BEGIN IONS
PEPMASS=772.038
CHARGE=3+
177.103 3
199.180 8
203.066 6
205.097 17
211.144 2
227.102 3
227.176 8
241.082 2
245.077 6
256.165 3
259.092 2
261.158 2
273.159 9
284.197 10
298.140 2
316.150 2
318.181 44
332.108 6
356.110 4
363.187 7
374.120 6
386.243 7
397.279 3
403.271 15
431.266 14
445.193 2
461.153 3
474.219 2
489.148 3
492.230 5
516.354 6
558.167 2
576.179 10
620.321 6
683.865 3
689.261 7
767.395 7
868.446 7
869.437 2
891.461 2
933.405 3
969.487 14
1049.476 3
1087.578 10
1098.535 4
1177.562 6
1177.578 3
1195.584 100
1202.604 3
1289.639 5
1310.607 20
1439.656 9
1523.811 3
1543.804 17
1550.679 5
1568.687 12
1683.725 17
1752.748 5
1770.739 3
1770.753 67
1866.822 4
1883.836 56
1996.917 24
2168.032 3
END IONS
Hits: {"FGLLLSDEEDPETTFKESEK": "99%"}
Mods: none
Elemental formula: C102H156N22O39
Theoretical neutral mass: 2313.0900 Da
Backbone bonds with an ion: 16 of 19
Observed mass: 2313.092 Da
Residues whose order the peaks leave open: F1-G2, S18-K20
Fragment annotation:
177.103	a2
199.180	int LL-CO
203.066	int SD
205.097	b2
227.102	int PE
227.176	int LL
241.082	int EE-H2O
245.077	int DE
259.092	int EE
284.197	int GLL
298.140	int LSD-H2O
316.150	int LSD
318.181	b3
332.108	int SDE
356.110	int DEE-H2O
363.187	y3
374.120	int DEE
397.279	int GLLL
403.271	a4
431.266	b4
445.193	int LSDE
461.153	int SDEE
474.219	y4-H2O
489.148	int DEED
492.230	y4
620.321	y5
767.395	y6
868.446	y7
933.405	y16-H2O^2
969.487	y8
1098.535	y9
1177.578	y10-H2O
1195.584	y10
1310.607	y11
1439.656	y12
1550.679	y13-H2O
1568.687	y13
1683.725	y14
1752.748	y15-H2O
1770.753	y15
1866.822	y16-NH3
1883.836	y16
1996.917	y17

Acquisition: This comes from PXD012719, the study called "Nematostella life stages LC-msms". The biological material was derived from Nematostella vectensis. The proteins underwent trypsin digestion. Mass spectrometer used: Q Exactive. Fragment peaks have been charge-reduced to 1+ wherever their charge could be determined.